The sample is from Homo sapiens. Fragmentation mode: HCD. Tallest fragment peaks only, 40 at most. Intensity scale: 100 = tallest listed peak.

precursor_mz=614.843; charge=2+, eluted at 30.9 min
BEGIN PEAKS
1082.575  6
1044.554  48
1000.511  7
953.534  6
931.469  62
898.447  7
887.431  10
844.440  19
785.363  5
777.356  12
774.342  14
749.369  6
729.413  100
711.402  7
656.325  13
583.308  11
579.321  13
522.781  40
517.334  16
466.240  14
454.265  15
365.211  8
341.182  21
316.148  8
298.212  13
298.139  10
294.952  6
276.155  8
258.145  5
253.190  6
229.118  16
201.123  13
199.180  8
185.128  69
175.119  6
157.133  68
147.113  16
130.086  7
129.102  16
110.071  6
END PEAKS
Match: ALLSDPDKIEK, firm
Cleavages seen: 8 of 10
Protein's organism: Homo sapiens
Precursor neutral mass: 1227.671 Da
Residues the ladder does not order: P6-D7, K8-I9
Fragment assignments: y6+ = 729.413, b2+ = 185.128, a2+ = 157.133, y8+ = 931.469, y9+ = 1044.554, y9++ = 522.781, PDK internal = 341.182, y7+ = 844.440, y1-H2O+ = 129.102, y4+ = 517.334, y1+ = 147.113, PDKI internal = 454.265, y8++ = 466.240, b3+ = 298.212, LS internal = 201.123, y10++ = 579.321, PDKIE internal = 583.308, LSD-H2O internal = 298.139, y2+ = 276.155, LSD internal = 316.148, y6++ = 365.211, y6-H2O+ = 711.402, y1-NH3+ = 130.086, b10+ = 1082.575, b9+ = 953.534, y2-H2O+ = 258.145